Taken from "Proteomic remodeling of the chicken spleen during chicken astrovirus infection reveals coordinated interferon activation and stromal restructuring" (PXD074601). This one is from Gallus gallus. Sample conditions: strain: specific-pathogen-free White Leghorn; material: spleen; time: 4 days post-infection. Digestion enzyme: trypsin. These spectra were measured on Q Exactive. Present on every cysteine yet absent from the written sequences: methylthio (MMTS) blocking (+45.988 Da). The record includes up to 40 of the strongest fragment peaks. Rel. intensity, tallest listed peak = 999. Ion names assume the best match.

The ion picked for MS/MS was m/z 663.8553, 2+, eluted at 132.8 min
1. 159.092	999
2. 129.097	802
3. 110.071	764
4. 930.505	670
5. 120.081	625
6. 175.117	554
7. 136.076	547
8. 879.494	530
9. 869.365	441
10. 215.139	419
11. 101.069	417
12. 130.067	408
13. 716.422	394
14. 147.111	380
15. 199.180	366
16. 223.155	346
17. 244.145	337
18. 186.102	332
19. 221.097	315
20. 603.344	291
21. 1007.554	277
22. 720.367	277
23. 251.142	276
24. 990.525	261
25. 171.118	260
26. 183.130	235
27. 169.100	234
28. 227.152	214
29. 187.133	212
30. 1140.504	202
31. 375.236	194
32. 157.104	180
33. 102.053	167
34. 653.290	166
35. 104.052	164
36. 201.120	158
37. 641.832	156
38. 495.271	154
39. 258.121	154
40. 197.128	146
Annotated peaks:
  175.117 y1 +R
  375.236 y3 +SI
  603.344 y5 +LD
  716.422 y6 +I
  879.494 y7 +Y
  1007.554 y8 +Q
  990.525 y8-17
  495.271 y8-18(2+)
  136.076 imm. Y
Best candidate: YGVQYILDSIR (confident, 99%)
Mods: none; Calculated mass: 1325.6980 Da; Error: -1.4 ppm; Bonds covered: 6 of 10; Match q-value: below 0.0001; Order not fixed by the main ion series: Y1-V3, L7-D8, S9-I10